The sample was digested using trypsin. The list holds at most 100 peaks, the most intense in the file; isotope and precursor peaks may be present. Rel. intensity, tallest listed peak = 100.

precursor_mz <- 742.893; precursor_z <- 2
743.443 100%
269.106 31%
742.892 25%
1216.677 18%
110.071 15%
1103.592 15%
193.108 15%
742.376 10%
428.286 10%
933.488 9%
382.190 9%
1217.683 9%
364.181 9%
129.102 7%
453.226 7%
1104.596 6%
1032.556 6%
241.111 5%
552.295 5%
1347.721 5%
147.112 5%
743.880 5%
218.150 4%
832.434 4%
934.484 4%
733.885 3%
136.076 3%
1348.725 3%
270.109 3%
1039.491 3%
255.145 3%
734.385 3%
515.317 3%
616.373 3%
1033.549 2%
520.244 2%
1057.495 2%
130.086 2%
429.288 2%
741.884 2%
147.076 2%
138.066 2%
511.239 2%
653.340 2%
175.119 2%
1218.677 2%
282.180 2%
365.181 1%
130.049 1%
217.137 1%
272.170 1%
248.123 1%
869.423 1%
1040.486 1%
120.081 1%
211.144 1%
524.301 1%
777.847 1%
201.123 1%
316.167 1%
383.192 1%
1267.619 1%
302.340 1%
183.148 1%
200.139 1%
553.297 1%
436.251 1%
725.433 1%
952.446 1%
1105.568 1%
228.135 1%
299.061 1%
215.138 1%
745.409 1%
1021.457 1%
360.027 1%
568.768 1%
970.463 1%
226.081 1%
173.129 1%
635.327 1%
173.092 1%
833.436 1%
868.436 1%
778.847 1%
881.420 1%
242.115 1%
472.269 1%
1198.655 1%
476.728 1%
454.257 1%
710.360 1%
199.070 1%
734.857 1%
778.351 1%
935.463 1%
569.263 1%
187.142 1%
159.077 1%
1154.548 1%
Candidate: HMLAVTSETSPLAK
Estimated confidence: 0.50
Close rivals: HMIAVTSETSPLAK [0.50]
Neutral mass: 1483.771 Da
Peak annotations (first sequence):
110.07: Imm-H
129.10: y1-H2O
130.09: y1-NH3
147.11: y1
183.15: PL-CO internal
200.14: y2-H2O
201.12: y2-NH3
211.14: PL internal
218.15: y2
241.11: a2
242.12: a2 isotope
269.11: b2
270.11: b2 isotope
282.18: PLA internal
316.17: MLA internal
364.18: b3-H2O
365.18: b3-H2O isotope
382.19: b3
383.19: b3 isotope
428.29: y4
429.29: y4 isotope
453.23: b4
476.73: b9-H2O++
515.32: y5
520.24: b10-H2O++
524.30: a5
552.30: b5
553.30: b5 isotope
568.77: b11-H2O++
635.33: b6-H2O
653.34: b6
733.89: parent-H2O++
734.39: parent-H2O++ isotope
742.89: parent++
745.41: y7
832.43: y8
833.44: y8 isotope
869.42: b8
933.49: y9
934.48: y9 isotope
952.45: b9-H2O
970.46: b9
1032.56: y10
1039.49: b10-H2O
1040.49: b10-H2O isotope
1057.50: b10
1103.59: y11
1104.60: y11 isotope
1154.55: b11
1198.66: y12-H2O
1216.68: y12
1217.68: y12 isotope
1218.68: y12 2nd isotope
1267.62: b12
1347.72: y13
1348.73: y13 isotope